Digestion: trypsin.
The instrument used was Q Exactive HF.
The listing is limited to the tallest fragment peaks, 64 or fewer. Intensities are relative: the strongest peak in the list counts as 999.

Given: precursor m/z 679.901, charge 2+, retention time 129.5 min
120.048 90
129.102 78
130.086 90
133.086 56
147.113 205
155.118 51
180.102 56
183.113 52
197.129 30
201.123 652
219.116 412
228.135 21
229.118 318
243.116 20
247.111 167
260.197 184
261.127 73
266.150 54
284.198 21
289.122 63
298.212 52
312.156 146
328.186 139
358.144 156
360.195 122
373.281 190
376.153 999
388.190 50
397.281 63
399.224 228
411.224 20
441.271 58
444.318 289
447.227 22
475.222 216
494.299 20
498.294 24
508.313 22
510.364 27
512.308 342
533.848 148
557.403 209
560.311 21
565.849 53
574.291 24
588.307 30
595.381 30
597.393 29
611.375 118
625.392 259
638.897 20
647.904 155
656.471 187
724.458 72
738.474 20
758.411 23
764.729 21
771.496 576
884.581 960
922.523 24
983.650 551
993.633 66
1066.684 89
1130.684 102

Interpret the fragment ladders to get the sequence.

The neutral mass calculated from the precursor m/z 679.901 and charge 2+ is 1357.787 Da.

Reading from the C-terminal end, the y series starts at water plus a proton (19.018):
y1 147.113: +128.095 = K
y2 260.197: +113.084 = L/I
y3 373.281: +113.084 = L/I
y4 444.318: +71.037 = A
y5 557.403: +113.085 = L/I
y6 656.471: +99.068 = V
y7 771.496: +115.025 = D
y8 884.581: +113.085 = L/I
y9 983.650: +99.069 = V
y10 1130.684: +147.034 = M(+15.99)
What is left from the last y ion to MH+: 228.11 = a gap (could be D + L/I, or E + V, or M + P, in either order)

Series: b; read from: N-terminus; start: a proton (1.007):
b2 229.118: +228.111 = a gap (could be D + L/I, or E + V, or M + P, in either order)
b3 376.153: +147.035 = M(+15.99)
b4 475.222: +99.069 = V
b5 588.307: +113.085 = L/I

These singly charged ions give only part of the sequence: [228.111]M[Oxidation]VLDVLALLK. L = Leu or Ile.

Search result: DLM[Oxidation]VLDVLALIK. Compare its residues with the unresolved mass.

228.111 Da is DL, whose residues add up to 228.111.
Total: 1357.789 Da calculated, 1357.787 Da from the precursor.

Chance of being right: 0.99
Explained peaks:
147.11 → y1
260.20 → y2
373.28 → y3
444.32 → y4
557.40 → y5
656.47 → y6
771.50 → y7
884.58 → y8
983.65 → y9
1130.68 → y10
565.85 → y10++
229.12 → b2
376.15 → b3
475.22 → b4
588.31 → b5
129.10 → y1-H2O
130.09 → y1-NH3
1066.68 → y10-CH4SO
533.85 → y10-CH4SO++
312.16 → b3-CH4SO
358.14 → b3-H2O
411.22 → b4-CH4SO
922.52 → b9-CH4SO
201.12 → a2
447.23 → a4
560.31 → a5
647.90 → precursor-CH4SO++
219.12 → M[Oxidation]V-CO internal
247.11 → M[Oxidation]V internal
261.13 → LM[Oxidation] internal
284.20 → VLA internal
298.21 → LAL internal
328.19 → VLD internal
360.20 → LM[Oxidation]V internal
397.28 → VLAL internal
399.22 → DVLA internal
441.27 → LDVL internal